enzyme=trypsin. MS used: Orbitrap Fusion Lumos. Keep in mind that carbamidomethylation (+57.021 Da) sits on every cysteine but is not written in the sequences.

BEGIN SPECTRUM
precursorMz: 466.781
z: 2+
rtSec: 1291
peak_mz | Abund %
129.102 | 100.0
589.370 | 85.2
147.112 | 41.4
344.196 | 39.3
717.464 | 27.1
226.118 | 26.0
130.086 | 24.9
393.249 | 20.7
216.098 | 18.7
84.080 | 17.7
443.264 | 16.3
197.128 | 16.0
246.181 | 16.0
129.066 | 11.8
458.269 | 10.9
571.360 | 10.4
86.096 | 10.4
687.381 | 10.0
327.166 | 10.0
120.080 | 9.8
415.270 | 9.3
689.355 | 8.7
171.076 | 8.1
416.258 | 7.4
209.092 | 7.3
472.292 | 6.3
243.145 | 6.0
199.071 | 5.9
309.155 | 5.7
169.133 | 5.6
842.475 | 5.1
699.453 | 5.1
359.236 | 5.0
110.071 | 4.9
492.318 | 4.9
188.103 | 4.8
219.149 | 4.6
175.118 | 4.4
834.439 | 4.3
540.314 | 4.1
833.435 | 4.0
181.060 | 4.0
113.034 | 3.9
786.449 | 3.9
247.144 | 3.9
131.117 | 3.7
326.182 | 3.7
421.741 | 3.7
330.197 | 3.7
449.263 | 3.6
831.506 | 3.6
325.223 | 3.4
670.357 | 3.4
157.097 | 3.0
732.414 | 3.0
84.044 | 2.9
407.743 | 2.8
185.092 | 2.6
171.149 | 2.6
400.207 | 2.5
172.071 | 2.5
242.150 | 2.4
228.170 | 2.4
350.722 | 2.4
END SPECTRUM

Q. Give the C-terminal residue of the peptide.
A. Lysine, i.e. K.

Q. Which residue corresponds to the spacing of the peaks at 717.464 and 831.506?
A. The match is asparagine (N): gap 114.042, residue mass 114.043.

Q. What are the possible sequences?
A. TNKPVFVK
Certainty: 99%

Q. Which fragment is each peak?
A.
147.112 y1
246.181 y2
393.249 y3
492.318 y4
589.370 y5
717.464 y6
359.236 y6++
831.506 y7
416.258 y7++
216.098 b2
344.196 b3
540.314 b5
687.381 b6
786.449 b7
129.102 y1-H2O
130.086 y1-NH3
228.170 y2-H2O
350.722 y6-NH3++
407.743 y7-NH3++
199.071 b2-NH3
326.182 b3-H2O
327.166 b3-NH3
670.357 b6-NH3
188.103 a2
458.269 prec-NH3++
169.133 PV-CO internal
197.128 PV internal
219.149 VF-CO internal
243.145 NK internal
247.144 VF internal
325.223 KPV internal
443.264 PVFV internal
472.292 KPVF internal
84.080 immonium K-NH3
120.080 immonium F

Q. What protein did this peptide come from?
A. DNA topoisomerase 1 (topA, A0A2D3L6X6), residues 625 to 632.

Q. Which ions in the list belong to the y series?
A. y1, y2, y3, y4, y5, y6 and y7.